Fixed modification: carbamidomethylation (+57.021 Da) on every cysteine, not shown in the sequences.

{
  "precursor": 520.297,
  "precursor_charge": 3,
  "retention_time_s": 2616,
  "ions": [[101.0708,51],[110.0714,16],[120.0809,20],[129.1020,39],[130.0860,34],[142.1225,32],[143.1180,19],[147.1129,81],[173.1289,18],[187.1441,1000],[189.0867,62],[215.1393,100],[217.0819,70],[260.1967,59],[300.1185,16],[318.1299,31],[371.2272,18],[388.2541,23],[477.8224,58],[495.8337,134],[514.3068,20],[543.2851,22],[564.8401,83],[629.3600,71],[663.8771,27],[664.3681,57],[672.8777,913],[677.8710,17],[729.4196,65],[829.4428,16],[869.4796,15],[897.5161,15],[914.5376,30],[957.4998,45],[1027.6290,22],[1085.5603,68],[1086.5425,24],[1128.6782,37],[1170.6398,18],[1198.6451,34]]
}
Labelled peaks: a2 at 187.14 | y11²⁺ at 672.88 | b2 at 215.14 | y9²⁺ at 564.84 | y1 at 147.11 | y10²⁺ at 629.36 | SE internal at 217.08 | y12²⁺ at 729.42 | SE-CO internal at 189.09 | y2 at 260.20 | y11-NH3²⁺ at 664.37 | imm(Q) at 101.07 | y1-H2O at 129.10 | y9 at 1128.68 | y1-NH3 at 130.09 | SET internal at 318.13 | y7 at 914.54 | y11-H2O²⁺ at 663.88 | y3 at 388.25 | y8 at 1027.63 | y3-NH3 at 371.23 | SET-H2O internal at 300.12 | y7-NH3 at 897.52
Candidate sequences:
- TISETIERLQQLK - secure, 99%
Intensity explained: 83% | Protein match: Threonine--tRNA ligase 1, cytoplasmic (TARS1, P26639) | Residues the ladder does not order: E7-Q10

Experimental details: Derived from Homo sapiens. Proteolysis was carried out with trypsin. Precursor fragmentation: HCD.